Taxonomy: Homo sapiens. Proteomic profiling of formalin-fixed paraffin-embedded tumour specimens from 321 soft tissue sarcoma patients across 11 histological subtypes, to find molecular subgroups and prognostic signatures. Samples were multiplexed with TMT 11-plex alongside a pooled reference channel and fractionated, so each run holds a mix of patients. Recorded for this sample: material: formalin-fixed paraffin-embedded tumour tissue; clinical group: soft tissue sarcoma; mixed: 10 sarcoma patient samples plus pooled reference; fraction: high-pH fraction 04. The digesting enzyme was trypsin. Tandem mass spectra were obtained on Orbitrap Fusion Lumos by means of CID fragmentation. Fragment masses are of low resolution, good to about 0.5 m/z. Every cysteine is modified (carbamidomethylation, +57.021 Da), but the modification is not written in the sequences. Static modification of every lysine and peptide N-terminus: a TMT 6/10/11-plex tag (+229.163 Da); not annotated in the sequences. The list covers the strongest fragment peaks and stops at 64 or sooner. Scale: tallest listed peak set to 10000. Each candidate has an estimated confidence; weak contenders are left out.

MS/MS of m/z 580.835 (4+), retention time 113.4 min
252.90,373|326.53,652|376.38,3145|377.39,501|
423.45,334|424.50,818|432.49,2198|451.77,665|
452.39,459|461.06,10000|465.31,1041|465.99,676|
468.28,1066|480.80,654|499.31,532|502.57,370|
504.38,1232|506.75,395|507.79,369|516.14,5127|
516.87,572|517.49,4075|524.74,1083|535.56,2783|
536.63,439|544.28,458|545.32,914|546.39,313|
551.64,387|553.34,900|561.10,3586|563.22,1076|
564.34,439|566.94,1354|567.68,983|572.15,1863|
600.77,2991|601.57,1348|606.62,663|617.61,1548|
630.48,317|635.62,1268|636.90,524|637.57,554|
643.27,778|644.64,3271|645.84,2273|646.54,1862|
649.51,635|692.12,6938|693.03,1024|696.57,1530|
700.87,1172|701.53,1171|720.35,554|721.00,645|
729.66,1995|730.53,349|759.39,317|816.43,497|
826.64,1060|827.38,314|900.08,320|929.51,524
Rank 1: TWIEGLTGLSIGPDFQK
Assignment confidence: 99%
PTMs: only the fixed ones; Taxon: Homo sapiens; Precursor neutral mass: 2319.311 Da
Fragment matches:
252.90,373 n/a|326.53,652 n/a|376.38,3145 y1|377.39,501 y1+i|
423.45,334 n/a|424.50,818 n/a|432.49,2198 y5²⁺|451.77,665 n/a|
452.39,459 n/a|461.06,10000 y6²⁺|465.31,1041 n/a|465.99,676 n/a|
468.28,1066 n/a|480.80,654 n/a|499.31,532 b2-H2O|502.57,370 n/a|
504.38,1232 y2|506.75,395 n/a|507.79,369 n/a|516.14,5127 b7²⁺|
516.87,572 n/a|517.49,4075 b2 or y7²⁺|524.74,1083 n/a|535.56,2783 b8-H2O²⁺|
536.63,439 n/a|544.28,458 n/a|545.32,914 n/a|546.39,313 n/a|
551.64,387 n/a|553.34,900 n/a|561.10,3586 y8²⁺|563.22,1076 n/a|
564.34,439 n/a|566.94,1354 n/a|567.68,983 n/a|572.15,1863 n/a|
600.77,2991 b9²⁺|601.57,1348 n/a|606.62,663 n/a|617.61,1548 y9²⁺|
630.48,317 b3|635.62,1268 b10-H2O²⁺|636.90,524 n/a|637.57,554 n/a|
643.27,778 n/a|644.64,3271 b10²⁺|645.84,2273 n/a|646.54,1862 n/a|
649.51,635 n/a|692.12,6938 b11-H2O²⁺|693.03,1024 n/a|696.57,1530 y11²⁺|
700.87,1172 b11²⁺|701.53,1171 n/a|720.35,554 n/a|721.00,645 n/a|
729.66,1995 b12²⁺|730.53,349 n/a|759.39,317 b4|816.43,497 b5|
826.64,1060 b14-H2O²⁺|827.38,314 n/a|900.08,320 n/a|929.51,524 b6